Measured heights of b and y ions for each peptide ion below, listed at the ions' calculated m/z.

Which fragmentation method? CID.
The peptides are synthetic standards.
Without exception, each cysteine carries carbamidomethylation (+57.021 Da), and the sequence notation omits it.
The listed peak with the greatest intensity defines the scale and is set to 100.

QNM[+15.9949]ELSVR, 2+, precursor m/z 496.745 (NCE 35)
peak 175.119 I=18 (y(1))
peak 243.109 I=2 (b(2))
peak 274.187 I=23 (y(2))
peak 361.219 I=100 (y(3))
peak 375.694 I=7 (y(6)²⁺)
peak 390.144 I=3 (b(3))
peak 432.716 I=4 (y(7)²⁺)
peak 474.303 I=35 (y(4))
peak 519.187 I=1 (b(4))
peak 603.346 I=19 (y(5))
peak 632.271 I=4 (b(5))
peak 719.303 I=1 (b(6))
peak 750.381 I=10 (y(6))
peak 818.371 I=4 (b(7))
peak 864.424 I=2 (y(7))

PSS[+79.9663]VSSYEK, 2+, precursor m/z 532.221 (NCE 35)
peak 185.092 I=5 (b(2))
peak 276.155 I=3 (y(2))
peak 307.145 I=1 (y(5)²⁺)
peak 352.090 I=7 (b(3))
peak 439.219 I=4 (y(3))
peak 440.178 I=1 (y(7)²⁺)
peak 483.694 I=100 (y(8)²⁺)
peak 526.251 I=5 (y(4))
peak 613.283 I=38 (y(5))
peak 712.351 I=12 (y(6))
peak 879.350 I=7 (y(7))
peak 966.382 I=5 (y(8))

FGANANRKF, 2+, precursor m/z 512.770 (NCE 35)
peak 205.097 I=25 (b(2))
peak 276.134 I=10 (b(3))
peak 282.666 I=3 (y(4)²⁺)
peak 294.181 I=4 (y(2))
peak 366.183 I=6 (b(7)²⁺)
peak 375.206 I=19 (y(6)²⁺)
peak 390.177 I=7 (b(4))
peak 410.725 I=35 (y(7)²⁺)
peak 430.230 I=38 (b(8)²⁺)
peak 439.236 I=100 (y(8)²⁺)
peak 450.282 I=4 (y(3))
peak 461.214 I=6 (b(5))
peak 564.325 I=21 (y(4))
peak 575.257 I=4 (b(6))
peak 635.362 I=19 (y(5))
peak 731.358 I=12 (b(7))
peak 749.405 I=24 (y(6))
peak 820.442 I=10 (y(7))
peak 859.453 I=3 (b(8))
peak 877.464 I=6 (y(8))

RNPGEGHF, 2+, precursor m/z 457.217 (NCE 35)
peak 166.086 I=3 (y(1))
peak 213.116 I=1 (b(4)²⁺)
peak 271.151 I=9 (b(2))
peak 303.145 I=6 (y(2))
peak 360.167 I=100 (y(3))
peak 374.678 I=88 (b(7)²⁺)
peak 379.167 I=8 (y(7)²⁺)
peak 425.226 I=6 (b(4))
peak 554.268 I=31 (b(5))
peak 611.290 I=36 (b(6))
peak 643.283 I=11 (y(6))
peak 748.349 I=9 (b(7))
peak 757.326 I=2 (y(7))

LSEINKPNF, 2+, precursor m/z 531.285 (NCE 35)
peak 166.086 I=4 (y(1))
peak 201.123 I=22 (b(2))
peak 280.129 I=3 (y(2))
peak 310.164 I=5 (y(5)²⁺)
peak 330.166 I=30 (b(3))
peak 377.182 I=44 (y(3))
peak 391.724 I=3 (b(7)²⁺)
peak 431.227 I=22 (y(7)²⁺)
peak 443.250 I=29 (b(4))
peak 448.745 I=23 (b(8)²⁺)
peak 474.743 I=15 (y(8)²⁺)
peak 505.277 I=27 (y(4))
peak 557.293 I=13 (b(5))
peak 619.320 I=100 (y(5))
peak 685.388 I=16 (b(6))
peak 732.404 I=59 (y(6))
peak 782.441 I=2 (b(7))
peak 861.446 I=65 (y(7))
peak 896.484 I=8 (b(8))
peak 948.479 I=19 (y(8))

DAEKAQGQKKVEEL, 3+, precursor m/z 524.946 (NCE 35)
peak 187.071 I=11 (b(2))
peak 258.127 I=1 (b(5)²⁺)
peak 261.145 I=3 (y(2))
peak 316.114 I=6 (b(3))
peak 350.667 I=3 (b(7)²⁺)
peak 373.226 I=3 (y(6)²⁺)
peak 390.187 I=1 (y(3))
peak 414.696 I=3 (b(8)²⁺)
peak 437.256 I=4 (y(7)²⁺)
peak 444.209 I=6 (b(4))
peak 465.766 I=14 (y(8)²⁺)
peak 478.743 I=3 (b(9)²⁺)
peak 489.255 I=4 (y(4))
peak 515.246 I=8 (b(5))
peak 542.791 I=6 (b(10)²⁺)
peak 565.314 I=35 (y(10)²⁺)
peak 592.325 I=18 (b(11)²⁺)
peak 617.350 I=11 (y(5))
peak 629.362 I=100 (y(11)²⁺)
peak 643.305 I=11 (b(6))
peak 656.846 I=32 (b(12)²⁺)
peak 693.883 I=70 (y(12)²⁺)
peak 700.326 I=4 (b(7))
peak 721.368 I=96 (b(13)²⁺)
peak 729.402 I=7 (y(13)²⁺)
peak 745.445 I=11 (y(6))
peak 828.385 I=4 (b(8))
peak 930.525 I=3 (y(8))
peak 956.480 I=3 (b(9))

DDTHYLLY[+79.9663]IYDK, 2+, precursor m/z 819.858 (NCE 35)
peak 262.140 I=10 (y(2))
peak 332.109 I=2 (b(3))
peak 373.161 I=2 (b(6)²⁺)
peak 425.203 I=22 (y(3))
peak 429.703 I=2 (b(7)²⁺)
peak 447.704 I=10 (y(6)²⁺)
peak 469.168 I=27 (b(4))
peak 504.246 I=8 (y(7)²⁺)
peak 538.287 I=21 (y(4))
peak 551.218 I=3 (b(8)²⁺)
peak 607.760 I=6 (b(9)²⁺)
peak 632.231 I=46 (b(5))
peak 654.307 I=86 (y(9)²⁺)
peak 689.292 I=23 (b(10)²⁺)
peak 704.831 I=100 (y(10)²⁺)
peak 745.315 I=48 (b(6))
peak 746.805 I=39 (b(11)²⁺)
peak 762.345 I=39 (y(11)²⁺)
peak 781.317 I=64 (y(5))
peak 858.399 I=37 (b(7))
peak 894.401 I=49 (y(6))
peak 1007.485 I=91 (y(7))
peak 1101.429 I=25 (b(8))
peak 1170.548 I=69 (y(8))
peak 1214.513 I=24 (b(9))
peak 1307.607 I=5 (y(9))
peak 1377.576 I=15 (b(10))
peak 1492.603 I=25 (b(11))

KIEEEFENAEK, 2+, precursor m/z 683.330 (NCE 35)
peak 242.186 I=6 (b(2))
peak 276.155 I=7 (y(2))
peak 315.161 I=2 (b(5)²⁺)
peak 347.193 I=7 (y(3))
peak 371.229 I=9 (b(3))
peak 388.695 I=3 (b(6)²⁺)
peak 453.216 I=3 (b(7)²⁺)
peak 461.235 I=27 (y(4))
peak 500.271 I=8 (b(4))
peak 510.238 I=2 (b(8)²⁺)
peak 545.756 I=5 (b(9)²⁺)
peak 590.278 I=15 (y(5))
peak 610.278 I=1 (b(10)²⁺)
peak 619.283 I=8 (y(10)²⁺)
peak 629.314 I=15 (b(5))
peak 737.346 I=37 (y(6))
peak 776.383 I=11 (b(6))
peak 866.389 I=34 (y(7))
peak 905.425 I=23 (b(7))
peak 995.432 I=45 (y(8))
peak 1019.468 I=10 (b(8))
peak 1090.505 I=20 (b(9))
peak 1124.474 I=100 (y(9))
peak 1219.548 I=31 (b(10))
peak 1237.558 I=66 (y(10))

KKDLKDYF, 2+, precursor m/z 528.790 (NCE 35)
peak 166.086 I=9 (y(1))
peak 257.197 I=6 (b(2))
peak 286.639 I=1 (y(4)²⁺)
peak 329.150 I=25 (y(2))
peak 364.719 I=4 (b(6)²⁺)
peak 372.224 I=12 (b(3))
peak 444.177 I=5 (y(3))
peak 446.250 I=100 (b(7)²⁺)
peak 464.742 I=15 (y(7)²⁺)
peak 485.308 I=11 (b(4))
peak 572.271 I=6 (y(4))
peak 613.403 I=21 (b(5))
peak 685.356 I=20 (y(5))
peak 728.430 I=30 (b(6))
peak 800.383 I=35 (y(6))
peak 891.493 I=14 (b(7))
peak 928.477 I=46 (y(7))

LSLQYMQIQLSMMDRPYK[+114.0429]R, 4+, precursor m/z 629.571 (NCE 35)
peak 201.123 I=2 (b(2))
peak 314.207 I=1 (b(3))
peak 339.190 I=2 (y(4)²⁺)
peak 404.199 I=2 (y(8)³⁺)
peak 417.257 I=7 (y(2))
peak 442.266 I=12 (b(4))
peak 470.904 I=6 (y(10)³⁺)
peak 474.754 I=9 (y(6)²⁺)
peak 513.590 I=9 (y(11)³⁺)
peak 540.274 I=23 (y(7)²⁺)
peak 551.285 I=22 (y(12)³⁺)
peak 580.320 I=4 (y(3))
peak 593.971 I=25 (y(13)³⁺)
peak 605.329 I=32 (b(5))
peak 637.651 I=5 (y(14)³⁺)
peak 649.311 I=91 (y(9)²⁺)
peak 677.373 I=2 (y(4))
peak 692.006 I=33 (y(15)³⁺)
peak 705.853 I=100 (y(10)²⁺)
peak 734.692 I=8 (y(16)³⁺)
peak 736.370 I=14 (b(6))
peak 769.882 I=75 (y(11)²⁺)
peak 772.387 I=12 (y(17)³⁺)
peak 781.055 I=3 (b(18)³⁺)
peak 801.397 I=11 (y(18)³⁺)
peak 826.424 I=41 (y(12)²⁺)
peak 833.474 I=2 (y(5))
peak 864.428 I=27 (b(7))
peak 890.453 I=11 (y(13)²⁺)
peak 955.974 I=1 (y(14)²⁺)
peak 977.512 I=4 (b(8))
peak 1037.505 I=2 (y(15)²⁺)
peak 1105.571 I=7 (b(9))

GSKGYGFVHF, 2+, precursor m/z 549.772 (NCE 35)
peak 166.086 I=3 (y(1))
peak 273.156 I=3 (b(3))
peak 303.145 I=26 (y(2))
peak 330.177 I=5 (b(4))
peak 349.169 I=1 (b(7)²⁺)
peak 385.187 I=4 (y(6)²⁺)
peak 398.703 I=2 (b(8)²⁺)
peak 402.214 I=17 (y(3))
peak 413.698 I=2 (y(7)²⁺)
peak 467.233 I=100 (b(9)²⁺)
peak 477.745 I=41 (y(8)²⁺)
peak 493.241 I=13 (b(5))
peak 521.261 I=13 (y(9)²⁺)
peak 606.303 I=25 (y(5))
peak 697.330 I=6 (b(7))
peak 769.367 I=17 (y(6))
peak 796.399 I=34 (b(8))
peak 826.388 I=64 (y(7))
peak 933.458 I=5 (b(9))
peak 954.483 I=2 (y(8))

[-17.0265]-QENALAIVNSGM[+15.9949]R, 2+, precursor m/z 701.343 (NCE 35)
peak 241.082 I=2 (b(2))
peak 322.154 I=1 (y(2))
peak 355.125 I=8 (b(3))
peak 379.176 I=5 (y(3))
peak 426.162 I=26 (b(4))
peak 466.208 I=11 (y(4))
peak 488.766 I=2 (y(9)²⁺)
peak 524.284 I=2 (y(10)²⁺)
peak 539.246 I=44 (b(5))
peak 580.251 I=43 (y(5))
peak 581.306 I=11 (y(11)²⁺)
peak 610.283 I=76 (b(6))
peak 645.827 I=3 (y(12)²⁺)
peak 679.319 I=100 (y(6))
peak 723.367 I=52 (b(7))
peak 792.403 I=43 (y(7))
peak 822.436 I=34 (b(8))
peak 863.440 I=37 (y(8))
peak 936.479 I=2 (b(9))
peak 976.524 I=6 (y(9))
peak 1023.511 I=6 (b(10))
peak 1047.562 I=1 (y(10))
peak 1227.567 I=2 (b(12))

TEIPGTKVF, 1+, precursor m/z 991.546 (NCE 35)
peak 393.250 I=3 (y(3))
peak 494.297 I=1 (y(4))
peak 599.304 I=3 (b(6))
peak 648.372 I=100 (y(6))
peak 727.398 I=4 (b(7))
peak 761.456 I=29 (y(7))
peak 826.467 I=48 (b(8))